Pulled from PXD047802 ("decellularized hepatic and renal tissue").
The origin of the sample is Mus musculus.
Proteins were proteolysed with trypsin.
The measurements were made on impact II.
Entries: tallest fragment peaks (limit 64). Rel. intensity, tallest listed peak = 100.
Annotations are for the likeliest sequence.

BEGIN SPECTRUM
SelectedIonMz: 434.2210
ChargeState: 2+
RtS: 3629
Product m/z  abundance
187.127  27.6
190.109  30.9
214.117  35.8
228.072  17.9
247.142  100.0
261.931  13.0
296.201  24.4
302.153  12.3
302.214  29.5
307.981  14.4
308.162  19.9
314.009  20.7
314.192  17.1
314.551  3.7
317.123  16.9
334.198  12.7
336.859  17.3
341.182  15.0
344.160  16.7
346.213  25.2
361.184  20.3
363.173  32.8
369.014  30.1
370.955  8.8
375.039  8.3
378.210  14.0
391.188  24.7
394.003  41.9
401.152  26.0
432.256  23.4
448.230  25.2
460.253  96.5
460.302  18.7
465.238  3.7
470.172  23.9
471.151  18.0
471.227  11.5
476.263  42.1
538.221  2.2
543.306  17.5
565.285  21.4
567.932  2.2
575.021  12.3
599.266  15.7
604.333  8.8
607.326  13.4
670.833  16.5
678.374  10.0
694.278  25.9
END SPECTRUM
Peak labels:
b2: 247.142
b3: 346.213
b4: 460.253
b5: 607.326
What it could be:
1) FVVNFQN, 0.80
Precursor neutral mass: 866.427 Da